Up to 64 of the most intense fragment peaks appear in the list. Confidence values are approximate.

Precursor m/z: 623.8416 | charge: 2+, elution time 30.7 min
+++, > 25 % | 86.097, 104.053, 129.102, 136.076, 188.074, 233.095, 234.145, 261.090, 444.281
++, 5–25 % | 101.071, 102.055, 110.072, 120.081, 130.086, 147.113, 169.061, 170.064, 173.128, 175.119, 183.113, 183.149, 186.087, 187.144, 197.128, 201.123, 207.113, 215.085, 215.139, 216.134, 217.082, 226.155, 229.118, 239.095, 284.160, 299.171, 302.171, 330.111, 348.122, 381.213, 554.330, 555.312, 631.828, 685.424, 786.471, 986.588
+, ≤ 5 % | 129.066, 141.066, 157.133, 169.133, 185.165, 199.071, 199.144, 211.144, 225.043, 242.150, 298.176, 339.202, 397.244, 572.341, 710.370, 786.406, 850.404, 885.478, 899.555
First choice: MESLTLQPISK - very high
Mods: none
Elemental formula: C54H95N13O18S
Monoisotopic mass: 1245.6639 Da
Precursor error: +3.8 ppm
Cleavages seen: 8 of 10
Protein's organism: Aliivibrio salmonicida
Ions assigned:
86.097: imm. L/I
444.281: y4
233.095: a2
104.053: imm. M
129.102: y1-H2O
261.090: b2
234.145: y2
147.113: y1
201.123: int. SL
786.471: y7
348.122: b3
330.111: b3-H2O
130.086: y1-NH3
173.128: int. SL-CO
986.588: y9
187.144: int. LT-CO
215.139: int. LT
101.071: imm. Q
102.055: imm. E
685.424: y6
555.312: y5-NH3
183.149: int. PI-CO
284.160: int. SLT-H2O
554.330: y5-H2O
197.128: int. LT-H2O
302.171: int. SLT
216.134: y2-H2O
217.082: int. ES
183.113: int. SL-H2O
242.150: int. LQ
572.341: y5
298.176: int. PIS
199.071: int. ES-H2O
211.144: int. PI
899.555: y8
339.202: int. LQP

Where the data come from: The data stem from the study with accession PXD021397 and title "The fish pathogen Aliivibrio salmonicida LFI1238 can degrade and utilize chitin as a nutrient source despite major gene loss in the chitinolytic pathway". The sample derives from Aliivibrio salmonicida LFI1238. The study tests whether the fish pathogen Aliivibrio salmonicida LFI1238 can degrade and use chitin despite gene decay in its chitinolytic pathway. Proteomics was done on cultures grown on beta-chitin as the sole carbon source, split into supernatant, cell pellet and substrate-bound fractions, to detect the chitinase and lytic polysaccharide monooxygenases. The sample: strain: LFI1238; medium: minimal medium with 1% beta-chitin as sole carbon source; time: mid-exponential phase. enzyme=trypsin. Setup: Q Exactive, HCD.